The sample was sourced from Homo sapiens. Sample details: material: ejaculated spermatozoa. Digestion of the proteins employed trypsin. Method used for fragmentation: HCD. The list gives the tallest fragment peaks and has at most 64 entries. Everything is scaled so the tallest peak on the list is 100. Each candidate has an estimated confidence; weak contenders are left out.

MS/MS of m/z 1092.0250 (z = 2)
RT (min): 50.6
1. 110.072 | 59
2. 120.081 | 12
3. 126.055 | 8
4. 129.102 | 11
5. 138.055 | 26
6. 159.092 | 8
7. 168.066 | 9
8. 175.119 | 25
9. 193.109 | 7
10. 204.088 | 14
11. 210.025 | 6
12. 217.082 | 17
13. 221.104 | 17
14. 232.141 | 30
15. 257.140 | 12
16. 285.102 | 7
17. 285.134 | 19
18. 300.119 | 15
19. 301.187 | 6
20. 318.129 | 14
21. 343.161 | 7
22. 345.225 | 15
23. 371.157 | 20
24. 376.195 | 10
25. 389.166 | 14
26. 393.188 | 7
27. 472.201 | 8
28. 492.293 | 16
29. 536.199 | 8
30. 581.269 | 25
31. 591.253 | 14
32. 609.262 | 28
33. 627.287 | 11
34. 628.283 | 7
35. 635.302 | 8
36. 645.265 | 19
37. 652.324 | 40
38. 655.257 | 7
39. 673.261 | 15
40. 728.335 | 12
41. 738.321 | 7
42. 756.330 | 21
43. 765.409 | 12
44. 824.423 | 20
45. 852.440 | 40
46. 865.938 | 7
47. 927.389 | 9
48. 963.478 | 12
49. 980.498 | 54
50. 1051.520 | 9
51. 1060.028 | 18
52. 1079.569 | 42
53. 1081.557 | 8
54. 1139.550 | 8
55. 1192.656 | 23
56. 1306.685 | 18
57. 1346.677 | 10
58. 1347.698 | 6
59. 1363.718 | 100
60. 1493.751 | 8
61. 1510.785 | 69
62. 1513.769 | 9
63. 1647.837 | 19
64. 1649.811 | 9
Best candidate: TDTAM(+15.99)HFGNLVQSIC(+57.02)FLGR
Conf.: almost certain
Modifications: oxidation on M5 and carbamidomethylation on C15
Share of listed intensity explained: 76%
Backbone bonds with an ion: 17 of 18
Protein: Inactive serine protease 54 (PRSS54, Q6PEW0)
Species: Homo sapiens
Neutral mass: 2182.035 Da
Labelled peaks:
1. 110.072 | 59 "imm H"
2. 120.081 | 12 "imm F"
3. 126.055 | 8 "unassigned"
4. 129.102 | 11 "unassigned"
5. 138.055 | 26 "unassigned"
6. 159.092 | 8 "unassigned"
7. 168.066 | 9 "unassigned"
8. 175.119 | 25 "y1"
9. 193.109 | 7 "unassigned"
10. 204.088 | 14 "unassigned"
11. 210.025 | 6 "unassigned"
12. 217.082 | 17 "b2"
13. 221.104 | 17 "unassigned"
14. 232.141 | 30 "y2"
15. 257.140 | 12 "HF-CO internal"
16. 285.102 | 7 "M(+15.99)H internal"
17. 285.134 | 19 "HF internal"
18. 300.119 | 15 "b3-H2O"
19. 301.187 | 6 "unassigned"
20. 318.129 | 14 "b3"
21. 343.161 | 7 "unassigned"
22. 345.225 | 15 "y3"
23. 371.157 | 20 "b4-H2O"
24. 376.195 | 10 "unassigned"
25. 389.166 | 14 "b4"
26. 393.188 | 7 "unassigned"
27. 472.201 | 8 "b5-CH4SO"
28. 492.293 | 16 "y4"
29. 536.199 | 8 "b5"
30. 581.269 | 25 "unassigned"
31. 591.253 | 14 "unassigned"
32. 609.262 | 28 "b6-CH4SO"
33. 627.287 | 11 "unassigned"
34. 628.283 | 7 "unassigned"
35. 635.302 | 8 "y5-NH3"
36. 645.265 | 19 "a6"
37. 652.324 | 40 "y5"
38. 655.257 | 7 "b6-H2O"
39. 673.261 | 15 "b6"
40. 728.335 | 12 "unassigned"
41. 738.321 | 7 "unassigned"
42. 756.330 | 21 "b7-CH4SO"
43. 765.409 | 12 "y6"
44. 824.423 | 20 "y14²⁺"
45. 852.440 | 40 "y7"
46. 865.938 | 7 "unassigned"
47. 927.389 | 9 "unassigned"
48. 963.478 | 12 "y8-NH3"
49. 980.498 | 54 "y8"
50. 1051.520 | 9 "unassigned"
51. 1060.028 | 18 "prec-CH4SO²⁺"
52. 1079.569 | 42 "y9"
53. 1081.557 | 8 "unassigned"
54. 1139.550 | 8 "b11-CH4SO"
55. 1192.656 | 23 "y10"
56. 1306.685 | 18 "y11"
57. 1346.677 | 10 "unassigned"
58. 1347.698 | 6 "unassigned"
59. 1363.718 | 100 "y12"
60. 1493.751 | 8 "y13-NH3"
61. 1510.785 | 69 "y13"
62. 1513.769 | 9 "unassigned"
63. 1647.837 | 19 "y14"
64. 1649.811 | 9 "unassigned"